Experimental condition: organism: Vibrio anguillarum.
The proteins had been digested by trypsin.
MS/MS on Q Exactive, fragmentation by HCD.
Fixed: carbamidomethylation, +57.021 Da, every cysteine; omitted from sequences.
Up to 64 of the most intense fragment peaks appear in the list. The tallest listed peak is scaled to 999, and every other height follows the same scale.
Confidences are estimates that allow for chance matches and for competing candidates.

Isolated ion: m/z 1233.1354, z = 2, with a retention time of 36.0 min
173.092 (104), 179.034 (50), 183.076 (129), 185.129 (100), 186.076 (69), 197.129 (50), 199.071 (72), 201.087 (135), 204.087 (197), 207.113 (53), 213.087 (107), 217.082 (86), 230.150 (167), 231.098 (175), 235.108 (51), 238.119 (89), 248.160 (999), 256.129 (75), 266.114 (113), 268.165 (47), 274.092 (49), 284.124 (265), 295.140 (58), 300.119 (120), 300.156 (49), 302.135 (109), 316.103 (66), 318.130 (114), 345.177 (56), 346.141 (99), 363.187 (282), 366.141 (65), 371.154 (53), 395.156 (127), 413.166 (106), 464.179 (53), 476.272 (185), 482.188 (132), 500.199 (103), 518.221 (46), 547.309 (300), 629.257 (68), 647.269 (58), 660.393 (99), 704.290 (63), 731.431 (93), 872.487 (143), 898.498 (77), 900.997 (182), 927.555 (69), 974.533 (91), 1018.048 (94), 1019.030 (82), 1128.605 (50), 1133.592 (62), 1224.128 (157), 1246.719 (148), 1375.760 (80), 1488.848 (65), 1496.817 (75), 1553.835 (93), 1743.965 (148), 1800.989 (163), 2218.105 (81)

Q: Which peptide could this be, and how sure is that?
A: EATESFGPGTIEYRPVAIALDTK [very high, 99%]

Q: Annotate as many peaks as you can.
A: 173.092 [a2+], 183.076 [b2-H2O+], 185.129 [int. AI], 197.129 [int. PV], 199.071 [int. ES-H2O], 201.087 [b2+], 207.113 [int. SF-CO], 213.087 [int. TE-H2O], 217.082 [int. ES], 230.150 [y2-H2O+], 231.098 [int. TE], 235.108 [int. SF], 238.119 [int. PGT-H2O], 248.160 [y2+], 256.129 [int. PGT], 268.165 [int. PVA], 284.124 [b3-H2O+], 300.119 [int. TES-H2O], 300.156 [int. ALD], 302.135 [b3+], 318.130 [int. TES], 345.177 [y3-H2O+], 363.187 [y3+], 413.166 [b4-H2O+], 476.272 [y4+], 500.199 [b5-H2O+], 547.309 [y5+], 647.269 [b6-H2O+], 660.393 [y6+], 704.290 [b7-H2O+], 731.431 [y7+], 872.487 [y16++], 900.997 [y17++], 927.555 [y9+], 974.533 [y18++], 1018.048 [y19++], 1224.128 [precursor-H2O++], 1246.719 [y11+], 1375.760 [y12+], 1488.848 [y13+], 1743.965 [y16+], 1800.989 [y17+], 2218.105 [b21+]

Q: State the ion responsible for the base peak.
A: What appears at m/z 248.160 is y2+, namely the last 2 residues (TK), charge 1+.

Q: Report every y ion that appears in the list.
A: y2, y3, y4, y5, y6, y7, y9, y11, y12, y13, y16, y17, y18 and y19.

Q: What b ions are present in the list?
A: b2, b3 and b21.

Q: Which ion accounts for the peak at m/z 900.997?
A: The peak at m/z 900.997 is the ion y17++, which here means the last 17 residues (GPGTIEYRPVAIALDTK), charge 2+.